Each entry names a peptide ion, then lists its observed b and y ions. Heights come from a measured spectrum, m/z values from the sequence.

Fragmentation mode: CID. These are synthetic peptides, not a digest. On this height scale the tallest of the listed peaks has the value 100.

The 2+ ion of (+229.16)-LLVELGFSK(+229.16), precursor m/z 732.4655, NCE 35
343.254 55 b1
376.276 22 y1
456.338 70 b2
463.308 36 y2
555.407 62 b3
610.376 29 y3
667.398 100 y4
684.449 98 b4
780.482 71 y5
797.533 57 b5
854.555 29 b6
909.524 72 y6
1001.623 18 b7
1008.593 56 y7
1088.655 11 b8
1121.677 52 y8

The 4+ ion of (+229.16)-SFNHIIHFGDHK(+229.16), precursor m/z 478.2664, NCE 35
257.171 13 y2++
314.684 2 y3++
323.842 3 y6+++
343.195 4 y4++
358.190 40 b4++
361.536 2 y7+++
376.276 14 y1
399.231 6 y8+++
409.228 1 b8+++
414.732 20 b5++
416.729 16 y5++
428.235 9 b9+++
444.917 10 y9+++
464.271 25 b2
466.577 14 b10+++
485.259 10 y6++
512.263 7 b11+++
513.335 16 y2
531.954 2 y11+++
539.803 4 b7++
541.801 100 y7++
578.314 22 b3
598.343 33 y8++
613.338 2 b8++
628.362 2 y3
641.848 2 b9++
666.872 1 y9++
685.383 6 y4
699.362 13 b10++
715.372 12 b4
828.457 1 b5
832.451 6 y5
941.541 2 b6

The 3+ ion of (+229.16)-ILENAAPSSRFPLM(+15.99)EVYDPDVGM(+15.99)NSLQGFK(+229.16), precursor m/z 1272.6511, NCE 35
580.366 2 y3
585.381 4 b3
634.862 1 b10++
699.424 2 b4
708.424 2 y4
769.398 4 y12++
770.461 6 b5
813.464 2 b13++
821.508 2 y5
841.498 11 b6
908.540 1 y6
951.503 5 b15++
1001.037 6 b16++
1022.583 2 y7
1025.583 1 b8
1082.569 8 b17++
1140.083 100 b18++
1152.558 1 y18++
1169.619 2 y8
1201.084 6 y19++
1226.640 6 y9
1246.122 28 b20++
1295.657 5 b21++
1324.167 2 b22++
1325.708 14 y10
1415.784 2 b11
1439.701 2 y23++
1440.735 2 y11
1454.707 2 b24++
1488.228 4 y24++
1523.746 2 y25++
1537.788 72 y12
1554.765 2 b26++
1559.265 4 y26++
1616.286 5 y27++
1618.794 2 b27++
1625.921 1 b13
1652.815 2 y13
1680.807 2 y28++
1720.839 5 b29++
1737.350 4 y29++
1815.878 4 y14

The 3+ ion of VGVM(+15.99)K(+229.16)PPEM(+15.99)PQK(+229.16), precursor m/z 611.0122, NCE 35
256.166 2 b3
301.197 21 y3++
374.715 9 y4++
376.276 15 y1
380.733 14 b5++
403.201 4 b4
429.259 12 b6++
477.786 6 b7++
487.763 7 y6++
504.334 21 y2
536.289 100 y7++
542.307 32 b8++
601.387 87 y3
615.825 1 b9++
664.351 1 b10++
714.918 17 y8++
728.380 8 b11++
748.422 14 y4
760.459 32 b5
788.436 8 y9++
837.970 7 y10++
857.512 1 b6
866.481 2 y11++
877.465 1 y5
974.518 7 y6
1071.571 12 y7
1083.607 3 b8
1230.642 4 b9

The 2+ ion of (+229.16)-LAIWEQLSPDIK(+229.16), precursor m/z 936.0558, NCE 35
343.254 14 b1
376.276 18 y1
414.291 27 b2
489.360 84 y2
527.375 33 b3
604.387 4 y3
701.440 100 y4
713.455 17 b4
788.472 27 y5
842.497 31 b5
901.556 18 y6
970.556 29 b6
1029.614 8 y7
1083.640 33 b7
1158.657 16 y8
1170.672 83 b8
1344.736 28 y9
1382.752 38 b10
1457.820 8 y10
1495.836 6 b11
1528.857 9 y11

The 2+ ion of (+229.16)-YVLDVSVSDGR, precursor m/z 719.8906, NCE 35
232.140 62 y2
347.167 3 y3
393.234 55 b1
417.701 1 y8++
434.199 4 y4
492.302 52 b2
523.777 2 y10++
533.268 5 y5
605.386 37 b3
620.300 16 y6
819.481 29 b5
834.395 22 y8
906.513 18 b6
947.479 34 y9
1005.582 10 b7
1046.548 36 y10
1092.614 8 b8
1207.641 100 b9
1264.662 7 b10

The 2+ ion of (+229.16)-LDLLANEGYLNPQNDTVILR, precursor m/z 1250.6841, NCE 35
401.287 2 y3
458.281 49 b2
500.355 1 y4
571.365 26 b3
601.403 30 y5
684.449 34 b4
716.430 5 y6
755.486 21 b5
830.473 7 y7
869.529 19 b6
958.532 4 y8
998.572 36 b7
1055.584 100 y9
1079.561 1 y19++
1169.627 37 y10
1218.657 39 b9
1282.711 31 y11
1331.741 39 b10
1445.784 85 b11
1502.796 52 y13
1542.837 1 b12
1631.839 15 y14
1670.895 5 b13
1745.882 35 y15
1784.938 4 b14
1816.919 31 y16
1899.965 17 b15
1930.003 9 y17

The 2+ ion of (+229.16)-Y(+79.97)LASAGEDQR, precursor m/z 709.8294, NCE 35
303.178 65 y2
418.204 5 y3
473.200 6 b1
547.247 2 y4
586.284 7 b2
604.269 7 y5
657.321 11 b3
675.306 10 y6
744.353 7 b4
762.338 6 y7
815.390 5 b5
833.375 5 y8
872.412 4 b6
946.459 6 y9
1001.454 14 b7
1116.481 100 b8
1244.540 5 b9

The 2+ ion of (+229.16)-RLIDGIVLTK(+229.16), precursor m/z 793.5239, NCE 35
376.276 6 y1
386.271 3 b1
477.323 7 y2
499.355 2 b2
590.407 7 y3
612.439 3 b3
689.476 5 y4
727.466 100 b4
784.488 8 b5
859.581 90 y6
897.572 2 b6
974.608 4 y7
996.640 3 b7
1087.692 2 y8
1109.724 3 b8
1200.776 4 y9
1210.772 2 b9

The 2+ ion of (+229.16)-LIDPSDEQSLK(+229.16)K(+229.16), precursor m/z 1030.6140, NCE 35
343.254 6 b1
376.276 4 y1
456.338 8 b2
571.365 75 b3
595.879 6 y6++
653.393 1 y7++
668.418 1 b4
733.534 6 y2
745.435 66 y9++
802.948 4 y10++
842.980 6 b11++
846.618 3 y3
859.490 1 y11++
870.477 22 b6
933.650 3 y4
999.520 5 b7
1061.708 3 y5
1127.578 3 b8
1190.751 23 y6
1214.610 1 b9
1305.778 2 y7
1327.694 3 b10
1392.810 1 y8
1489.863 100 y9
1604.890 10 y10
1684.952 3 b11
1717.974 5 y11

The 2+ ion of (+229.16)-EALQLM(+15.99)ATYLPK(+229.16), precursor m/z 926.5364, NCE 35
359.213 8 b1
376.276 25 y1
430.250 10 b2
461.284 1 y6++
473.328 100 y2
543.334 21 b3
586.413 22 y3
655.373 1 y9++
671.393 30 b4
711.915 1 y10++
749.476 23 y4
784.477 31 b5
850.524 17 y5
931.512 4 b6
1002.549 9 b7
1068.596 11 y7
1103.597 9 b8
1181.680 12 y8
1266.660 16 b9
1309.739 7 y9
1379.744 49 b10
1422.823 4 y10
1476.797 2 b11
1493.860 4 y11

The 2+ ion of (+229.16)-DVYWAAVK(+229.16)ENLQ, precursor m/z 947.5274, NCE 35
345.197 19 b1
444.266 19 b2
607.329 33 b3
696.408 19 b8++
760.929 26 b9++
775.432 1 y11++
793.408 27 b4
817.951 68 b10++
860.504 65 y5
864.445 33 b5
874.493 100 b11++
935.482 12 b6
959.572 12 y6
1030.609 26 y7
1034.551 21 b7
1101.646 32 y8
1287.726 22 y9
1391.809 3 b8
1450.789 15 y10
1520.851 2 b9
1549.858 7 y11

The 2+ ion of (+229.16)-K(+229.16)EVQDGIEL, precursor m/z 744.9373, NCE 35
472.302 8 b4++
529.816 100 b5++
558.327 12 b6++
587.428 2 b1
614.869 18 b7++
674.336 1 y6
679.390 26 b8++
716.471 3 b2
815.539 2 b3
902.447 1 y8
943.598 5 b4